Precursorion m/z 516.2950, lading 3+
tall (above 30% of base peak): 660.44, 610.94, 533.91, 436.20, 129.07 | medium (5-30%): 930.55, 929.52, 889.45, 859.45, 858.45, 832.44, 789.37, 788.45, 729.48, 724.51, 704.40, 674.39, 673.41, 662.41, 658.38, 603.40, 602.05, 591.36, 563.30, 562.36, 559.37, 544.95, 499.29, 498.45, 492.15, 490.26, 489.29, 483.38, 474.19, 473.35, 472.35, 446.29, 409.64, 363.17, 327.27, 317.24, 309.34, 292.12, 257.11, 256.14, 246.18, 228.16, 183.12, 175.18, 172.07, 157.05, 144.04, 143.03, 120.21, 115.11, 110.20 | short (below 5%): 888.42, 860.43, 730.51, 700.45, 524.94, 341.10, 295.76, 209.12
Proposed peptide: VKVPGHAEAVLEAAR
How sure: high
Formula: C68H115N21O20; Calculated mass: 1545.8627 Da; Error: +0.3 ppm; Matched intensity: 59%; Backbone bonds with an ion: 14 of 14; Observed mass: 1545.863 Da; Residues the ladder does not order: none
Identified fragments:
m/z 110.20: immonium H
m/z 157.05: y1-H2O
m/z 175.18: y1
m/z 228.16: b2
m/z 246.18: y2
m/z 309.34: b3-H2O
m/z 317.24: y3
m/z 327.27: b3
m/z 436.20: b9-H2O 2+
m/z 446.29: y4
m/z 533.91: y10 2+
m/z 559.37: y5
m/z 562.36: y11 2+
m/z 602.05: y12-H2O 2+
m/z 610.94: y12 2+
m/z 658.38: y6
m/z 660.44: y13 2+
m/z 724.51: y14 2+
m/z 729.48: y7
m/z 730.51: y7 13C
m/z 858.45: y8
m/z 859.45: y8 13C
m/z 889.45: b9
m/z 929.52: y9
m/z 930.55: y9 13C

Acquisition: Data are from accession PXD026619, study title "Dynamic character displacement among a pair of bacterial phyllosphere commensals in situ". The study's record names Rhizobium sp. Leaf68 and Sphingomonas sp. Leaf257. enzyme=trypsin. The instrument in this experiment was Orbitrap Fusion; ions were fragmented by HCD. Fragment masses are of low resolution, good to about 0.5 m/z.